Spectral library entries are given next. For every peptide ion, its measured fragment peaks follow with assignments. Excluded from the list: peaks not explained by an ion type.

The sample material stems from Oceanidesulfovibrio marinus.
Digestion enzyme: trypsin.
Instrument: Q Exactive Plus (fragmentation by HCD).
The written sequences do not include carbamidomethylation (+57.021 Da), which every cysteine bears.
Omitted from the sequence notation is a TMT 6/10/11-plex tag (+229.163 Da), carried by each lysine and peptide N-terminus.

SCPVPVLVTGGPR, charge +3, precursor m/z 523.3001
169.133 41 PV-CO internal
197.128 20 PV internal
230.170 8 tag ion
255.145 4 y2-NH3
310.212 9 PVL internal
317.202 4 b1
329.193 3 y3
386.215 15 y4
448.270 3 y9²⁺
449.237 6 a2
477.232 100 b2
487.261 19 y5
574.284 5 b3
586.329 17 y6
645.358 13 a4
673.353 27 b4
699.414 26 y7
798.481 7 y8
869.474 6 b6
895.535 58 y9
Posterior probability: 99%

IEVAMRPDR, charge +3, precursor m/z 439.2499
102.055 4 imm E
104.053 9 imm M
112.087 14 imm R-NH3
158.092 10 y1-NH3
175.119 100 y1
230.170 21 tag ion
273.118 4 y2-NH3
315.259 5 a1
343.253 10 b1
387.197 22 y3
422.726 20 y7²⁺
465.275 6 b6²⁺
472.296 37 b2
487.247 7 y8²⁺
526.273 4 y4-NH3
571.314 24 b8²⁺
571.365 17 b3
642.400 13 b4
657.313 11 y5-NH3
728.350 8 y6-NH3
Posterior probability: 99%